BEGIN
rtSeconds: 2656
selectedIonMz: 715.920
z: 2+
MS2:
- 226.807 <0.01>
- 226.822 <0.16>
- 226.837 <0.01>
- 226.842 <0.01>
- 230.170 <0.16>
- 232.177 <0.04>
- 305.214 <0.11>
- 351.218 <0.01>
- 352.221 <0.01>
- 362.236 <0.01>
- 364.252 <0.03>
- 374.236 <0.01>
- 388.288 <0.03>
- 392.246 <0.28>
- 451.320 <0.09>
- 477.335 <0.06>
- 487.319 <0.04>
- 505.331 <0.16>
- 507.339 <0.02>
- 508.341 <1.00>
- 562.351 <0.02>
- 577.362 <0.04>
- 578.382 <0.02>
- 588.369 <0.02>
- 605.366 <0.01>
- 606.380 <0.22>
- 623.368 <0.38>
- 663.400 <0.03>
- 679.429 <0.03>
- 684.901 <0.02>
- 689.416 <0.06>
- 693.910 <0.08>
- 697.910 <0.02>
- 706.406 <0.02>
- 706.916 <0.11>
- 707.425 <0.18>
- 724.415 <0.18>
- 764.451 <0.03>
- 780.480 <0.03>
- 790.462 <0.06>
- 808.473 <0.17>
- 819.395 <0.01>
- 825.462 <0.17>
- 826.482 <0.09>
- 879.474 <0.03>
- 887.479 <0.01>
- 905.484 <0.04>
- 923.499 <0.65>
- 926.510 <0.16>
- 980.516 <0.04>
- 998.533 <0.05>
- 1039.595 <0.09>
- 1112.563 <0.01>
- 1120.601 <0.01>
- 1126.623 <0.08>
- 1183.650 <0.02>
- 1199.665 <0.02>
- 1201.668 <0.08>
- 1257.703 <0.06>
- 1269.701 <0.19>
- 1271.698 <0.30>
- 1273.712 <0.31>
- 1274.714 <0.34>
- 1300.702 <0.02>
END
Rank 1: [TMTpro]-SLTTDSAK[TMTpro], likely, 65%; [TMTpro]-STLTDSAK[TMTpro], unlikely, 10%
The peaks leave doubt about the order of one residue pair.
Measured neutral mass: 1429.825 Da
Peak identities under the best match: 305.214 [whole tag], 364.252 [a1], 392.246 [b1], 451.320 [y1], 477.335 [a2], 487.319 [b2-H2O], 505.331 [b2], 578.382 [a3], 588.369 [b3-H2O], 606.380 [b3], 679.429 [a4], 689.416 [b4-H2O], 706.406 [y4-H2O], 706.916 [precursor-H2O^2+], 707.425 [b4], 724.415 [y4], 825.462 [y5], 926.510 [y6], 980.516 [b7], 1039.595 [y7]

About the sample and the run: The specimen is from Bdellovibrio bacteriovorus HD100. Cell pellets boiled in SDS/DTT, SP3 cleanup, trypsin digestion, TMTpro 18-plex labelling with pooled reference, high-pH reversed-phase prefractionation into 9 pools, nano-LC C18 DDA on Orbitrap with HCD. Sample conditions: strain: HD100 and K-12 MG1655; material: cell pellet; genotype: wild type; medium: Ca/HEPES buffer. Enzymatic digestion was performed using trypsin. The measurements were made on Orbitrap Fusion Lumos.